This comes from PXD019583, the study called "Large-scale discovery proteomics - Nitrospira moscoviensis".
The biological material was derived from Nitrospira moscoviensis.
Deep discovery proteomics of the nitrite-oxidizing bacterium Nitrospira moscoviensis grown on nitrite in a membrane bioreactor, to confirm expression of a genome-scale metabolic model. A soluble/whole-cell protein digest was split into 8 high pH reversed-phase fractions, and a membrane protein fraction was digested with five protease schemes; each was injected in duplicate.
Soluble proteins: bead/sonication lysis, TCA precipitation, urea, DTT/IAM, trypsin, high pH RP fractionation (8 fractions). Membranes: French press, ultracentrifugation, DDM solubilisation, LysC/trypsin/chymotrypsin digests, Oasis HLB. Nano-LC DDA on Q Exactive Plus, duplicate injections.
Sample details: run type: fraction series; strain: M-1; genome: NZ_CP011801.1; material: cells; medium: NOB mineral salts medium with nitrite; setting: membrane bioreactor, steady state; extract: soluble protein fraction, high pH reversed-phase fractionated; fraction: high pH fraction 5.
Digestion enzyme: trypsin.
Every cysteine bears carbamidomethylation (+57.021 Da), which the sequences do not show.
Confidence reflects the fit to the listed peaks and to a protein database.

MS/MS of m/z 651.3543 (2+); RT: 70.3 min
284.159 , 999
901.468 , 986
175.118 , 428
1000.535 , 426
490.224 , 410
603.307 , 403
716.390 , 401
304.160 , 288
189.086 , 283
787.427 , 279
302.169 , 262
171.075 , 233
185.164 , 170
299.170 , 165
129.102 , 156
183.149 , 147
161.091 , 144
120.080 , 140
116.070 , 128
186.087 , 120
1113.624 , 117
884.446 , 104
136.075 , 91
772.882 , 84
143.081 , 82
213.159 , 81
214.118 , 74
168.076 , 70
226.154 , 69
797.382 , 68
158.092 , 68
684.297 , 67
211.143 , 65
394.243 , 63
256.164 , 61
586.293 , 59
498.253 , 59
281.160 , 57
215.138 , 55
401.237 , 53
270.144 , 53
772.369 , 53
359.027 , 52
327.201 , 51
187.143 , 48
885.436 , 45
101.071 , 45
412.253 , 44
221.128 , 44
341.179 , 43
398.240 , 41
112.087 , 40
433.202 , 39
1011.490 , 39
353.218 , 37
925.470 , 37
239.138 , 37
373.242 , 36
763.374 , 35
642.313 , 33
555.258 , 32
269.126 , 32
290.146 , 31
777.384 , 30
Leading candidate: STLVNALLGEER
Est. probability: 99%
Modifications: none; Theoretical neutral mass: 1300.6987 Da; Share of listed intensity explained: 73%; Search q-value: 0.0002; Source protein: GTPase Der (der, A0A0K2GJ36); Species: Nitrospira moscoviensis; Order taken from the database: S1-T2
What each peak is:
284.159 , 999 b3-18
901.468 , 986 y8
175.118 , 428 y1
1000.535 , 426 y9
490.224 , 410 y4
603.307 , 403 y5
716.390 , 401 y6
304.160 , 288 y2
189.086 , 283 b2
787.427 , 279 y7
302.169 , 262 b3
171.075 , 233 b2-18
185.164 , 170 internal LV-28
299.170 , 165 unknown
129.102 , 156 unknown
183.149 , 147 unknown
161.091 , 144 a2
120.080 , 140 unknown
116.070 , 128 unknown
186.087 , 120 unknown
1113.624 , 117 y10
884.446 , 104 y8-17
136.075 , 91 unknown
772.882 , 84 unknown
143.081 , 82 unknown
213.159 , 81 internal LV
214.118 , 74 internal VN
168.076 , 70 unknown
226.154 , 69 unknown
797.382 , 68 unknown
158.092 , 68 y1-17
684.297 , 67 unknown
211.143 , 65 unknown
394.243 , 63 unknown
256.164 , 61 unknown
586.293 , 59 unknown
498.253 , 59 b5-17
281.160 , 57 unknown
215.138 , 55 internal TL
401.237 , 53 b4
270.144 , 53 unknown
772.369 , 53 unknown
359.027 , 52 unknown
327.201 , 51 internal LVN
187.143 , 48 internal TL-28
885.436 , 45 unknown
101.071 , 45 unknown
412.253 , 44 unknown
221.128 , 44 unknown
341.179 , 43 unknown
398.240 , 41 internal LVNA
112.087 , 40 immonium R-17
433.202 , 39 y3
1011.490 , 39 unknown
353.218 , 37 unknown
925.470 , 37 unknown
239.138 , 37 unknown
373.242 , 36 a4
763.374 , 35 unknown
642.313 , 33 unknown
555.258 , 32 unknown
269.126 , 32 unknown
290.146 , 31 unknown
777.384 , 30 unknown
Likely also present: QGILPLTFADPKDYDKIEQHDR, 4+, precursor 650.58. Ions: 186.087 b2; 290.146 y2; 299.170 b3; 412.253 b4; 555.258 y4; 684.297 y5; 797.382 y6